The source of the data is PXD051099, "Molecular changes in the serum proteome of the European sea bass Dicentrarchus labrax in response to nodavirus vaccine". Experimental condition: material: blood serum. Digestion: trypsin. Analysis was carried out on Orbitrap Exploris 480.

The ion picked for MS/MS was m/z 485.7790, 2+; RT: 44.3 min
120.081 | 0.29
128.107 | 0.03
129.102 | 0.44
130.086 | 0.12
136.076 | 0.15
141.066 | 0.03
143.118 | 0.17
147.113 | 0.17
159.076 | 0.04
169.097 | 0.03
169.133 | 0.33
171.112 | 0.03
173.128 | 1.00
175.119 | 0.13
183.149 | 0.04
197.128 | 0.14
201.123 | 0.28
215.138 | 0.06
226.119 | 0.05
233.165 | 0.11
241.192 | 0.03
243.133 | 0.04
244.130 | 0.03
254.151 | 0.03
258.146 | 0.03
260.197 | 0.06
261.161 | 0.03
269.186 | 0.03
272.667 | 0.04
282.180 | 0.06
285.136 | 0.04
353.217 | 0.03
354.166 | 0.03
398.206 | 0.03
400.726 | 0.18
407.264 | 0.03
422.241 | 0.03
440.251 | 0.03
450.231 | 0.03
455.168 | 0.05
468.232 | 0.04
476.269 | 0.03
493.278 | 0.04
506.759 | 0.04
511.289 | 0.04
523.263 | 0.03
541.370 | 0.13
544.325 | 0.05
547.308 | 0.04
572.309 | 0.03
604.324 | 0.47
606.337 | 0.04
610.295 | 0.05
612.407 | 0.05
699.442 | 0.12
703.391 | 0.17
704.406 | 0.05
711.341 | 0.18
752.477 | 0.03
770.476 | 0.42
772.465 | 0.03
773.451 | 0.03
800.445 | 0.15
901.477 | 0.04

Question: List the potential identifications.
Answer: GIPVGAVAMR
Match probability: 0.99

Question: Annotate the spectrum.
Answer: {"143.118": "a2", "171.112": "b2", "175.119": "y1", "254.151": "internal PVG", "400.726": "y8++", "476.269": "y4", "547.308": "y5", "604.324": "y6", "703.391": "y7", "800.445": "y8"}
Probably co-isolated: SIASAPALIK [z=2] - y1 147.113, b2 201.123, y2 260.197, y5 541.370, y6 612.407, y7 699.442, y8 770.476